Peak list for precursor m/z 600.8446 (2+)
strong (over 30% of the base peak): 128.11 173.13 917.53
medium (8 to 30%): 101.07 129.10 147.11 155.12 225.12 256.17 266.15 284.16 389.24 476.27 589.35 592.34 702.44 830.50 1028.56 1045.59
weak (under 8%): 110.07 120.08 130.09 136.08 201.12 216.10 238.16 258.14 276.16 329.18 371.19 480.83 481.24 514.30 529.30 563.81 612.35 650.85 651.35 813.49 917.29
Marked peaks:
y8 917.53
a1 128.11
internal LS-28 173.13
y4 476.27
b2 284.16
y9 1045.59
y6 702.44
y9-17 1028.56
y5 589.35
a2 256.17
y7 830.50
y1 147.11
b2-18 266.15
Q immonium 101.07
precursor-17^2 592.34
y3 389.24
y1-18 129.10
y2 276.16
internal SQL 329.18
y1-17 130.09
internal QS 216.10
y2-18 258.14
internal LS 201.12
y9-18^2 514.30
b3 371.19
b4-18 481.24
Best hit: [Acetyl]-LQSQLLSLEK (likely, 80%); alternatively [Acetyl]-LQSQLLSIEK (unlikely, 15%)
Neutral mass: 1199.675 Da

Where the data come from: Derived from Homo sapiens. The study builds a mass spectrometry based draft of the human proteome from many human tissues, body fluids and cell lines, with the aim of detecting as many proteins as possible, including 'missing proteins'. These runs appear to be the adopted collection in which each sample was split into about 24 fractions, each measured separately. Proteolytic enzyme: trypsin. The fragmentation method was HCD.